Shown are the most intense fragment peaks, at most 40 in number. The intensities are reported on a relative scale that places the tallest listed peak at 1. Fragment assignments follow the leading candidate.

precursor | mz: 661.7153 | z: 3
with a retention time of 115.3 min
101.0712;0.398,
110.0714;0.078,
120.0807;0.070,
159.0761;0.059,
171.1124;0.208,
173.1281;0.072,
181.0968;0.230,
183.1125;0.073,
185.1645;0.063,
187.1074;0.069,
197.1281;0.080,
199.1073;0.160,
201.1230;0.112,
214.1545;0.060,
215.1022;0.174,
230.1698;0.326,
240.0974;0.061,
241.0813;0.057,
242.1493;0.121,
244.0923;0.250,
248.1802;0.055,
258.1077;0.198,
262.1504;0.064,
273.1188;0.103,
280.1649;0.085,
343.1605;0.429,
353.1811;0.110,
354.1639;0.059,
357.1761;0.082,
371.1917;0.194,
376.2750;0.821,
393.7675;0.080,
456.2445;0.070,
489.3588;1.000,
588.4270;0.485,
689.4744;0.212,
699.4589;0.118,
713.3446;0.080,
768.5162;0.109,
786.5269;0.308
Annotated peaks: 101.0712 is Imm-Q | 159.0761 is internal-TG | 171.1124 is internal-PT-CO | 173.1281 is internal-VT-CO | 181.0968 is internal-PT-H2O | 183.1125 is internal-VT-H2O | 187.1074 is a2 | 199.1073 is internal-PT | 201.1230 is internal-VT | 214.1545 is internal-QI-CO | 215.1022 is b2 | 230.1698 is cleaved tag | 240.0974 is internal-QE-H2O | 242.1493 is internal-QI | 244.0923 is internal-DQ | 258.1077 is internal-QE | 273.1188 is internal-TGN | 343.1605 is b3 | 353.1811 is internal-IQE-H2O | 357.1761 is internal-DQI | 371.1917 is internal-IQE | 376.2750 is y1 | 393.7675 is y5++ | 456.2445 is b4 | 489.3588 is y2 | 588.4270 is y3 | 689.4744 is y4 | 713.3446 is b6 | 768.5162 is y5-H2O | 786.5269 is y5
Call: VDQIQEIVTGNPTVIK[TMT6plex]
Match confidence: 0.99
Modifications: a TMT 6/10/11-plex tag on K16
Chemical formula: C85[13C]4H152N21[15N]O28
Error: -0.5 ppm
Cleavages seen: 9 of 15
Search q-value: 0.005
Taxon: Mus musculus
Precursor neutral mass: 1982.124 Da
Stretches of unproven order: V1-D2, Q5-E6, I7-N11

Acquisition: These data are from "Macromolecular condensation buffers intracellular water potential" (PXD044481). Sample species: Mus musculus. The sample: material: primary lung fibroblasts; tmt channels: control, hypoosmotic, hyperosmotic, low temperature, high temperature (duplicates) mixed in one run. Digestion of the proteins employed trypsin. Instrument and fragmentation method: Q Exactive, HCD.